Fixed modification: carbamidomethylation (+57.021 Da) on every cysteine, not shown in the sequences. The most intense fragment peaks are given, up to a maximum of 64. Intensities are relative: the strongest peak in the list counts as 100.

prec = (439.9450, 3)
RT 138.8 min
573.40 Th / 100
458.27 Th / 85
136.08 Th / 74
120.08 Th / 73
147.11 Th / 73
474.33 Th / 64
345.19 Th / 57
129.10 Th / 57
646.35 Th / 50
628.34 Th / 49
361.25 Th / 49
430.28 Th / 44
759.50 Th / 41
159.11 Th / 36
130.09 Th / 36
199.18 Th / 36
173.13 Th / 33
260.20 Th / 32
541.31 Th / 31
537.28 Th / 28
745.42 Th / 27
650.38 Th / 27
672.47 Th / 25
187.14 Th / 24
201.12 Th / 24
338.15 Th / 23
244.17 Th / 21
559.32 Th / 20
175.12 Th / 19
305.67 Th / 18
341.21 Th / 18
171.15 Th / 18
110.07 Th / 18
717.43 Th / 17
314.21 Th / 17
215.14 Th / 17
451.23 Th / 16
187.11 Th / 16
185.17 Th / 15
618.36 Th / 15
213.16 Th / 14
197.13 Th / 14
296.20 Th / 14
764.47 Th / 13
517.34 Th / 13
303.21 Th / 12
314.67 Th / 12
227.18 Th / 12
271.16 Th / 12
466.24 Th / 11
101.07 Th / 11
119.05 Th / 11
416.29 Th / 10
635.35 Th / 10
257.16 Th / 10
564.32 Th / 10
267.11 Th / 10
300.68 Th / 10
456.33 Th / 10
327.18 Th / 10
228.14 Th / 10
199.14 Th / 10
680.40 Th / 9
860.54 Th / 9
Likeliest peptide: RTSLTSVVLTLK
Certainty: 99%
Alternatives: -
Elemental formula: C58H108N16O18; Calculated monoisotopic mass: 1316.8028 Da; Mass error: +7.9 ppm; Cleavages seen: 9 of 11; Source protein: Probable ATP-dependent RNA helicase DHX40 (DHX40, Q8IX18); Protein positions: 428-439; Protein's organism: Homo sapiens; Neutral mass: 1316.813 Da
Assignments:
129.10 → y1-H2O
130.09 → y1-NH3
147.11 → y1
159.11 → int SV-CO
171.15 → int VV-CO
173.13 → int SL-CO
185.17 → int VL-CO
187.11 → int SV
187.14 → int LT-CO
197.13 → int LT-H2O
199.14 → int VV
201.12 → int SL
213.16 → int VL
215.14 → int LT
260.20 → y2
271.16 → b5-H2O++
296.20 → int VLT-H2O
314.21 → int VLT
314.67 → b6-H2O++
327.18 → b3-H2O
345.19 → b3
361.25 → y3
430.28 → a4
458.27 → b4
474.33 → y4
541.31 → b5-H2O
559.32 → b5
573.40 → y5
618.36 → a6
628.34 → b6-H2O
646.35 → b6
672.47 → y6
717.43 → a7
745.42 → b7
759.50 → y7
860.54 → y8

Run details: The sample comes from Homo sapiens. Sample conditions: material: cell line; clinical group: cervical cancer; strain: ME180C13. The protease used was trypsin. Fragmentation: HCD.